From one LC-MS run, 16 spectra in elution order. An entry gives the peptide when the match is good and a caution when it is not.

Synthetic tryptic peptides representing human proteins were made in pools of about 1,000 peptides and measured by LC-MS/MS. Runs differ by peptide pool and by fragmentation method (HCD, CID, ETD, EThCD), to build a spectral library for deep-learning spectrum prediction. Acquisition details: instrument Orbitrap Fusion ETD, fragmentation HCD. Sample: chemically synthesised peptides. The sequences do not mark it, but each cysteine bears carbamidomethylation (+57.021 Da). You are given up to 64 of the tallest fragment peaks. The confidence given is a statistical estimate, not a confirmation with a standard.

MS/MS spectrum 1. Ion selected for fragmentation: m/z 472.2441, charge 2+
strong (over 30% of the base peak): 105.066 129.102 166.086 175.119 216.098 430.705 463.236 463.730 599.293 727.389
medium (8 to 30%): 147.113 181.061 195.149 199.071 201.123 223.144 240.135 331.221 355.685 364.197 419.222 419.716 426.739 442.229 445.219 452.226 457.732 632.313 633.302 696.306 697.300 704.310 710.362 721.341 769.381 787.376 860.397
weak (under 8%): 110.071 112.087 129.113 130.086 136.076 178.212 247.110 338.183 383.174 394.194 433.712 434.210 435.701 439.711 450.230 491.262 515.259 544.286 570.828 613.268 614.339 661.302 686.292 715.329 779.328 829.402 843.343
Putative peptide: SQKFNYR with an M+1 precursor (near certain, 99%)
Chemical formula: C42H63N13O12; Neutral mass: 942.474 Da (M+1 peak)
Fragment annotation: Imm-R-NH3 at 112.087, Imm-R at 129.113, Imm-Y at 136.076, y1 at 175.119, b2-NH3 at 199.071, b2 at 216.098, y2 at 338.183, y5-NH3²⁺ at 355.685, y5²⁺ at 364.197, y6-NH3²⁺ at 419.716, y3 at 452.226, b4 at 491.262, y4 at 599.293, y5-NH3 at 710.362, y5 at 727.389

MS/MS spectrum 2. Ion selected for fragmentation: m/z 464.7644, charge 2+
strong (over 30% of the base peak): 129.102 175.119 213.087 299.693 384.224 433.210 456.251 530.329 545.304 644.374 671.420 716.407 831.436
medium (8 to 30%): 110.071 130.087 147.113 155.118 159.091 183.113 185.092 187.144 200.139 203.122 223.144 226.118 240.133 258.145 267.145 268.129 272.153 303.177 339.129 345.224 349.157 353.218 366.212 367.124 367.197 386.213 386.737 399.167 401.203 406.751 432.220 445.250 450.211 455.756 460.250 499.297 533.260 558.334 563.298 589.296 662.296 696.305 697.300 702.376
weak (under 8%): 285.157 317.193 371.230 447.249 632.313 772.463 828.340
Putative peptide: (+42.01)-NKVIEQR (likely, 80%)
Neutral mass: 927.514 Da
Fragment annotation: y1 at 175.119, b2-H2O at 267.145, b2-NH3 at 268.129, b2 at 285.157, y2 at 303.177, b3-H2O at 366.212, b3-NH3 at 367.197, b3 at 384.224, y6²⁺ at 386.737, y3 at 432.220, precursor-H2O²⁺ at 455.756, precursor-NH3²⁺ at 456.251, y4 at 545.304, y5 at 644.374, y6 at 772.463

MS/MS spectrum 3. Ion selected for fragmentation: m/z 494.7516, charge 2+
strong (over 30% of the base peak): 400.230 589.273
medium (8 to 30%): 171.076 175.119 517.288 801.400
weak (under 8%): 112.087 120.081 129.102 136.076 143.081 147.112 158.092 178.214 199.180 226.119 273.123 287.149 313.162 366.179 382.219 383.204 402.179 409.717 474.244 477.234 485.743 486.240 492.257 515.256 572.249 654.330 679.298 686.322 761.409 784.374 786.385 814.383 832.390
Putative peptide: (+42.01)-QFRDPQR (very likely, 90%)
Chemical formula: C42H65N15O13; Neutral mass: 987.489 Da
Fragment annotation: Imm-R-NH3 at 112.087, Imm-F at 120.081, a1 at 143.081, y1-NH3 at 158.092, b1 at 171.076, y1 at 175.119, int PQ at 226.119, y3-H2O at 382.219, y3-NH3 at 383.204, y3 at 400.230, y6²⁺ at 409.717, b3 at 474.244, precursor-H2O²⁺ at 485.743, precursor-NH3²⁺ at 486.240, y4 at 515.256, b4-NH3 at 572.249, b4 at 589.273, y5-NH3 at 654.330, b5 at 686.322, a6 at 786.385, y6-NH3 at 801.400, b6 at 814.383

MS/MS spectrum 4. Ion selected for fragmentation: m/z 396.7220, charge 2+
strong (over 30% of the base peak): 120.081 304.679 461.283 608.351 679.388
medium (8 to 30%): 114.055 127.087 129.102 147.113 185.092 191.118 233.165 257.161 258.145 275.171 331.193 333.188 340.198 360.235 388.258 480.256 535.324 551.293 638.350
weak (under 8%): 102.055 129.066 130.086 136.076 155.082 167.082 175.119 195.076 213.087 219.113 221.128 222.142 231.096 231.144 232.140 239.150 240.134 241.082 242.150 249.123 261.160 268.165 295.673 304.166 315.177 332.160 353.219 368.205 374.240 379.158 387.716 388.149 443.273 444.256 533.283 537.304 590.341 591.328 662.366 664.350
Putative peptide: (+42.01)-AAFTGRK (very likely, 85%)
Chemical formula: C35H57N11O10; Neutral mass: 791.429 Da
Fragment annotation: b1 at 114.055, Imm-F at 120.081, y1-H2O at 129.102, y1-NH3 at 130.086, y1 at 147.113, b2-H2O at 167.082, b2 at 185.092, int AF-CO at 191.118, int AF at 219.113, int FT-CO at 221.128, y4-H2O²⁺ at 222.142, y4²⁺ at 231.144, int FT at 249.123, y5-H2O²⁺ at 295.673, a3 at 304.166, y5²⁺ at 304.679, int TGR at 315.177, y6-H2O²⁺ at 331.193, b3 at 332.160, y6²⁺ at 340.198, y3 at 360.235, precursor-H2O²⁺ at 387.716, y4-H2O at 443.273, y4-NH3 at 444.256, y4 at 461.283, y5-H2O at 590.341, y5-NH3 at 591.328, y5 at 608.351, y6-NH3 at 662.366, y6 at 679.388

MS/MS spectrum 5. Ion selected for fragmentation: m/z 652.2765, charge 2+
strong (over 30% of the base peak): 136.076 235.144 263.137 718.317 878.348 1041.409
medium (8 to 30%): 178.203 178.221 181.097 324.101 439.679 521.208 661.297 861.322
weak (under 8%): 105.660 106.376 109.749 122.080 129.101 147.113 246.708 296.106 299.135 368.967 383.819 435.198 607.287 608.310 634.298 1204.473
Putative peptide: VYYCGPECQK (near certain, 99%)
Chemical formula: C56H82N14O18S2; Neutral mass: 1302.538 Da; Termini: one end was not made by the enzyme
Fragment annotation: y1-H2O at 129.101, Imm-Y at 136.076, y1 at 147.113, a2 at 235.144, b2 at 263.137, int YC-CO at 296.106, int YC at 324.101, y3 at 435.198, y7²⁺ at 439.679, y8²⁺ at 521.208, y5 at 661.297, y6 at 718.317, y7-NH3 at 861.322, y7 at 878.348, y8 at 1041.409, y9 at 1204.473

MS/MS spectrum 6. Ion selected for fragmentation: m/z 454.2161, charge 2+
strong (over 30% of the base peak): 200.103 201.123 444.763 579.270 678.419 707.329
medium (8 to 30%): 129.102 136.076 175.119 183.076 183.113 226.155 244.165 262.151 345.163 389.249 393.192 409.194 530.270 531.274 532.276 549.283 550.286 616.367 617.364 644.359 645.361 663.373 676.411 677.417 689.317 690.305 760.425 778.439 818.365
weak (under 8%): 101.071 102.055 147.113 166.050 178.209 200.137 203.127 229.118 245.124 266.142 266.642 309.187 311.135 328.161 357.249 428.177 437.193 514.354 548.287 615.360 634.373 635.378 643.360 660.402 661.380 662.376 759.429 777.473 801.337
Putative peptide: AQQWMSR with an M+1 precursor (near certain, 99%)
Chemical formula: C38H59N13O11S; Neutral mass: 906.418 Da (M+1 peak)
Fragment annotation: Imm-Q at 101.071, y1 at 175.119, b2-NH3 at 183.076, b2 at 200.103, y2-NH3 at 245.124, y2 at 262.151, b3-NH3 at 311.135, b3 at 328.161, y5-H2O²⁺ at 345.163, y3 at 393.192, y6-H2O²⁺ at 409.194, y4 at 579.270, y5-H2O at 689.317, y5-NH3 at 690.305, y5 at 707.329, y6-NH3 at 818.365

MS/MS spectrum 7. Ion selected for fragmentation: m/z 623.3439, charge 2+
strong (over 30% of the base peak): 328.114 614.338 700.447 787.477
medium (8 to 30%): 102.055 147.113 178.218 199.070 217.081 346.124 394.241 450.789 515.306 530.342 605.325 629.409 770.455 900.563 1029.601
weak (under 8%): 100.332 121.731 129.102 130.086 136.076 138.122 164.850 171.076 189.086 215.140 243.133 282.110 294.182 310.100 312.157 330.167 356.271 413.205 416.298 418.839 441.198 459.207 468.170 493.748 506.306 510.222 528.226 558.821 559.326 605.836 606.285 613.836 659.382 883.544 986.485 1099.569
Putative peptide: ESELSAVNRLK (near certain, 99%)
Chemical formula: C52H92N16O19; Neutral mass: 1244.673 Da
Fragment annotation: a1 at 102.055, y1-H2O at 129.102, y1-NH3 at 130.086, y1 at 147.113, a2 at 189.086, b2-H2O at 199.070, int EL-CO at 215.140, b2 at 217.081, int EL at 243.133, int SEL-H2O at 312.157, b3-H2O at 328.114, int SEL at 330.167, b3 at 346.124, y7²⁺ at 394.241, y3 at 416.298, b4-H2O at 441.198, y8²⁺ at 450.789, b4 at 459.207, b9²⁺ at 493.748, y9-H2O²⁺ at 506.306, y9²⁺ at 515.306, b5-H2O at 528.226, y4 at 530.342, y10²⁺ at 558.821, y10²⁺ isotope at 559.326, precursor-H2O²⁺ at 614.338, y5 at 629.409, y6 at 700.447, y7-NH3 at 770.455, y7 at 787.477, y8-NH3 at 883.544, y8 at 900.563, b9 at 986.485, y9 at 1029.601, b10 at 1099.569

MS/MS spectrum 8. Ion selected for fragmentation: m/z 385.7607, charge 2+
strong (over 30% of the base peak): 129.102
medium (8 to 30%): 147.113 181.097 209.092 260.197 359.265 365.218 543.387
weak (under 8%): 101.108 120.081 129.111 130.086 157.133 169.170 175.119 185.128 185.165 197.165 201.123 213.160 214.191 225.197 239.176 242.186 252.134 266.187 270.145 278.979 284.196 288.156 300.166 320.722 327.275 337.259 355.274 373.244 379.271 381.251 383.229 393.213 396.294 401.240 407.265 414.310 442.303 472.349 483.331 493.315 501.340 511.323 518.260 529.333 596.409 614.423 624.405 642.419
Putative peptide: KIISS(-18.01)IK (toss-up, 40%); or KILSS(-18.01)IK (toss-up, 40%); or KIIS(-18.01)SIK (long shot, 10%)
Neutral mass: 769.507 Da
Fragment annotation, assuming the first: a1 at 101.108, y1-H2O at 129.102, y1-NH3 at 130.086, y1 at 147.113, a2 at 214.191, b2 at 242.186, int ISS(-18.01)-H2O at 252.134, y2 at 260.197, int ISS(-18.01) at 270.145, a3 at 327.275, b3-H2O at 337.259, b3 at 355.274, int IISS(-18.01) at 383.229, a4 at 414.310, b4 at 442.303, a5 at 483.331, b5-H2O at 493.315, b5 at 511.323, y5 at 529.333, a6 at 596.409, b6 at 624.405, y6 at 642.419

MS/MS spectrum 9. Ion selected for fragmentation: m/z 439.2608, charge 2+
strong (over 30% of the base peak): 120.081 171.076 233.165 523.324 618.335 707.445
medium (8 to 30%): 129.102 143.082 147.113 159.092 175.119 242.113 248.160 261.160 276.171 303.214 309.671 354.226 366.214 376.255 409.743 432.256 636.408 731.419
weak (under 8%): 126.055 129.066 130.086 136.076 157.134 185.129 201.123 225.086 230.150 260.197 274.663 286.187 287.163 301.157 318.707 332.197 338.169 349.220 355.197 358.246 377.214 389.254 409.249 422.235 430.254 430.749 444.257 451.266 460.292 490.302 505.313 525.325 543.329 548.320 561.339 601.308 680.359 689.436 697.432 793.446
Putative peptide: (+42.01)-QALFKTK (very likely, 85%)
Chemical formula: C41H68N10O11; Neutral mass: 876.507 Da
Fragment annotation: Imm-F at 120.081, y1-H2O at 129.102, y1-NH3 at 130.086, a1 at 143.082, y1 at 147.113, int AL-CO at 157.134, b1 at 171.076, int AL at 185.129, b2-NH3 at 225.086, y2-H2O at 230.150, int LF-CO at 233.165, b2 at 242.113, y2 at 248.160, int LF at 261.160, int FK at 276.171, y5²⁺ at 318.707, int ALF at 332.197, b3-NH3 at 338.169, y6²⁺ at 354.226, b3 at 355.197, y3-H2O at 358.246, y3 at 376.255, int LFK at 389.254, precursor-H2O²⁺ at 430.254, precursor-NH3²⁺ at 430.749, int ALFK at 460.292, int LFKT at 490.302, y4-H2O at 505.313, y4 at 523.324, y5 at 636.408, y6-H2O at 689.436, y6 at 707.445

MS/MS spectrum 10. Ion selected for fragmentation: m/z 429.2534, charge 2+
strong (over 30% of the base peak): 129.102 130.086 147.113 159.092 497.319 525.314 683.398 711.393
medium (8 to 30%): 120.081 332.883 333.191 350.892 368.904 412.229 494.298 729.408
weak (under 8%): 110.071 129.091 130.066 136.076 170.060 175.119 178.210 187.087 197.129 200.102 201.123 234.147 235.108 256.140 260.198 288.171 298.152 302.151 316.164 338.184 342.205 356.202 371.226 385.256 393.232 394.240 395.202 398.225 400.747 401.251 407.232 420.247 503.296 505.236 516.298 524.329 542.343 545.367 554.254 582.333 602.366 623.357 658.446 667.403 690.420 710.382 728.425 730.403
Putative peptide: (+42.01)-GRVGLWK (likely, 70%)
Neutral mass: 856.492 Da
Fragment annotation: y1-H2O at 129.102, y1-NH3 at 130.086, y1 at 147.113, Imm-W at 159.092, b2 at 256.140, y2-NH3 at 316.164, y2 at 333.191, b3-NH3 at 338.184, b6²⁺ at 356.202, y6-NH3²⁺ at 371.226, b4-NH3 at 395.202, b4 at 412.229, precursor-H2O²⁺ at 420.247, a5 at 497.319, y4 at 503.296, b5 at 525.314, y5 at 602.366, a6 at 683.398, b6 at 711.393

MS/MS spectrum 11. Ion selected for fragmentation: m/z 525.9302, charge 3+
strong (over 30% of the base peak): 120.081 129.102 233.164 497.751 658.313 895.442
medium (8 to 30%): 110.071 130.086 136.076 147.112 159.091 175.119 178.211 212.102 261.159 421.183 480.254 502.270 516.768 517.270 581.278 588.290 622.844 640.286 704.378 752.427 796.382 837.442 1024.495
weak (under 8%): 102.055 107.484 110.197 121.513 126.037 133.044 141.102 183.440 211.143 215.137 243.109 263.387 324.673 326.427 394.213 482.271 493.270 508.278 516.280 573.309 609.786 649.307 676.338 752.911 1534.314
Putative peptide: FLPGHEVGVCSFAR (near certain, 99%)
Chemical formula: C71H106N20O19S; Neutral mass: 1574.769 Da
Fragment annotation: Imm-E at 102.055, Imm-H at 110.071, Imm-F at 120.081, Imm-C(cam) at 133.044, y1 at 175.119, int LP at 211.143, a2 at 233.164, b2 at 261.159, int PGHE at 421.183, y4 at 480.254, y10²⁺ at 581.278, y11²⁺ at 609.786, y5 at 640.286, y12-H2O²⁺ at 649.307, y12²⁺ at 658.313, y7 at 796.382, y8 at 895.442, y9 at 1024.495

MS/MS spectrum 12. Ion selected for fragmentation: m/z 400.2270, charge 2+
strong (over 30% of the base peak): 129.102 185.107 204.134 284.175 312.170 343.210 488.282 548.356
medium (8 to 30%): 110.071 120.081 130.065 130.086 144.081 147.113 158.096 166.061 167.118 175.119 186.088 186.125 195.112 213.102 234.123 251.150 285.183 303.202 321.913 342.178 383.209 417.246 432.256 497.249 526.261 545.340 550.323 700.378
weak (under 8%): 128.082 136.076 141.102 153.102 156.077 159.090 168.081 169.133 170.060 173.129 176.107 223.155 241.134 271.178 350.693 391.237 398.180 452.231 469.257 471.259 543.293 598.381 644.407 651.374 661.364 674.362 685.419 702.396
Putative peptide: (+26.02)-VWANVGK (very likely, 85%)
Neutral mass: 798.439 Da
Fragment annotation: y1-H2O at 129.102, y1-NH3 at 130.086, y1 at 147.113, Imm-W at 159.090, y2-H2O at 186.125, y2 at 204.134, a2 at 284.175, y3 at 303.202, b2 at 312.170, int ANVG at 342.178, b3 at 383.209, y4 at 417.246, a4 at 469.257, y5-NH3 at 471.259, y5 at 488.282, b4 at 497.249, y6 at 674.362

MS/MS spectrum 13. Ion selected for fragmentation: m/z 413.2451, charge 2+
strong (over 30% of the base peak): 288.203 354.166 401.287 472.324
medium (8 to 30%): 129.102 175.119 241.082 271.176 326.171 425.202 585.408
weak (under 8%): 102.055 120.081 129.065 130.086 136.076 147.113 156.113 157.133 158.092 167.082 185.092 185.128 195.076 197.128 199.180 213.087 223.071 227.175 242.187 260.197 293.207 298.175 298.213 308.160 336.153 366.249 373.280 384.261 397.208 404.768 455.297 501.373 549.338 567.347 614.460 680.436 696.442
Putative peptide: EE(-18.01)IALLR (long shot, 35%); or EE(-18.01)LALLR (long shot, 35%); or E(-18.01)EIALLR (long shot, 20%)
Neutral mass: 824.476 Da
Fragment annotation, assuming the first: a1 at 102.055, int IA-CO at 157.133, y1-NH3 at 158.092, y1 at 175.119, int IA at 185.128, int LL-CO at 199.180, a2 at 213.087, b2-H2O at 223.071, int LL at 227.175, b2 at 241.082, y2-NH3 at 271.176, y2 at 288.203, y5²⁺ at 293.207, int IAL at 298.213, a3 at 326.171, b3-H2O at 336.153, b3 at 354.166, y3-NH3 at 384.261, a4 at 397.208, y3 at 401.287, b4 at 425.202, y4-NH3 at 455.297, y4 at 472.324, y5 at 585.408, y6 at 696.442

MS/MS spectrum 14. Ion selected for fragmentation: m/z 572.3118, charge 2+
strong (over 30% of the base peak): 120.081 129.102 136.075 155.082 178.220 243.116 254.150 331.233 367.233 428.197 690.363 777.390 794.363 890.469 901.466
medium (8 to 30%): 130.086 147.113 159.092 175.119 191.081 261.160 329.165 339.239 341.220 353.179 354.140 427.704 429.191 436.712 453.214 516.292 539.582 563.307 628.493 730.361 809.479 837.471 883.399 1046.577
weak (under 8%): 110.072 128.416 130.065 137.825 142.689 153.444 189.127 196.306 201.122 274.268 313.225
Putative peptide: PGVLSSSPPFR (near certain, 99%)
Chemical formula: C52H82N14O15; Neutral mass: 1142.609 Da
Fragment annotation: Imm-F at 120.081, b2 at 155.082, y1 at 175.119, b3 at 254.150, a4 at 339.239, b4 at 367.233, y4 at 516.292, precursor-H2O²⁺ at 563.307, y6 at 690.363, y7 at 777.390, y8 at 890.469

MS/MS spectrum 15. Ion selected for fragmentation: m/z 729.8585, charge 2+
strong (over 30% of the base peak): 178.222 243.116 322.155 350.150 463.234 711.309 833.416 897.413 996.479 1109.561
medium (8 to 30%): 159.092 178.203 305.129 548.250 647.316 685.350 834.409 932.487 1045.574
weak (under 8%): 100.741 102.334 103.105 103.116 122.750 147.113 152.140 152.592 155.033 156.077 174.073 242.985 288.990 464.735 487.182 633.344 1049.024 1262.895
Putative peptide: WYLVSVYPEM(+15.99)R (near certain, 99%)
Chemical formula: C69H99N15O18S; Neutral mass: 1457.702 Da
Fragment annotation: Imm-W at 159.092, y2-NH3 at 305.129, y2 at 322.155, b2 at 350.150, b3 at 463.234, y4 at 548.250, y5-CH4SO at 647.316, y5 at 711.309, y7-CH4SO at 833.416, y7 at 897.413, y8-CH4SO at 932.487, y8 at 996.479, y9-CH4SO at 1045.574, y9 at 1109.561

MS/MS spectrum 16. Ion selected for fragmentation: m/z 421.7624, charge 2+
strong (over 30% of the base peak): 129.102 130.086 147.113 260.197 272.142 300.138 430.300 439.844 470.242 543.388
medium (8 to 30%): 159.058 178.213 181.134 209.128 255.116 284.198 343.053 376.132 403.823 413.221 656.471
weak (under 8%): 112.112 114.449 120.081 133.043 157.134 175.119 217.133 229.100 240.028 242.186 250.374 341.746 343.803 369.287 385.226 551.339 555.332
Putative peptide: (+26.02)-CLLGLLK (very likely, 90%)
Neutral mass: 841.510 Da
Fragment annotation: y1-H2O at 129.102, y1-NH3 at 130.086, Imm-C(cam) at 133.043, y1 at 147.113, a1 at 159.058, y2-H2O at 242.186, y2 at 260.197, a2 at 272.142, int LLG at 284.198, b2 at 300.138, a3 at 385.226, b3 at 413.221, y4 at 430.300, b4 at 470.242, y5 at 543.388, y6 at 656.471